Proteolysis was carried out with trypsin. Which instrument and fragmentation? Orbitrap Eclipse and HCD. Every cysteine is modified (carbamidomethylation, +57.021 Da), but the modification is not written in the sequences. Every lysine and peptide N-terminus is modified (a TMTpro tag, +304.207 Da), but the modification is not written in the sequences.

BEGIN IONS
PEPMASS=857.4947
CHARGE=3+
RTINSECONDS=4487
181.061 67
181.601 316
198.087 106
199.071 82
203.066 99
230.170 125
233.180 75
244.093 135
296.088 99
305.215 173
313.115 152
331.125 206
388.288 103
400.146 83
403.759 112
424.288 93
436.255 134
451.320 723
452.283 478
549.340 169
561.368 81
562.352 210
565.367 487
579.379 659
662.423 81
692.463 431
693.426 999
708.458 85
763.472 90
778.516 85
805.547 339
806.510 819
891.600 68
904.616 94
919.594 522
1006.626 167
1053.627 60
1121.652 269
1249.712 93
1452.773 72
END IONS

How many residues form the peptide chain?
Number of residues: 17.

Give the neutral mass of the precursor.
It comes to 2569.462 Da, via (m/z − 1.00728) × 3.

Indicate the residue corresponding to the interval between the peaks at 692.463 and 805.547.
Gap: 113.084 | Match: leucine or isoleucine (L/I) | Residue mass: 113.084

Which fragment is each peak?
203.066: int(SD); 244.093: int(DQ); 305.215: cleaved tag; 313.115: int(SDQ-H2O); 331.125: int(SDQ); 424.288: a1; 451.320: y1; 452.283: b1; 561.368: y2-H2O; 562.352: y2-NH3; 565.367: b2; 579.379: y2; 692.463: y3; 693.426: b3; 778.516: a4; 805.547: y4; 806.510: b4; 891.600: a5; 904.616: y5; 919.594: b5; 1006.626: b6; 1121.652: b7; 1249.712: b8

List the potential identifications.
FIQLLSDQSDQSVLIQK, probability 99%

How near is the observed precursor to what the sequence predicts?
Calc. m/z 857.4944, error +0.4 ppm.

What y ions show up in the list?
y1, y2, y3, y4 and y5.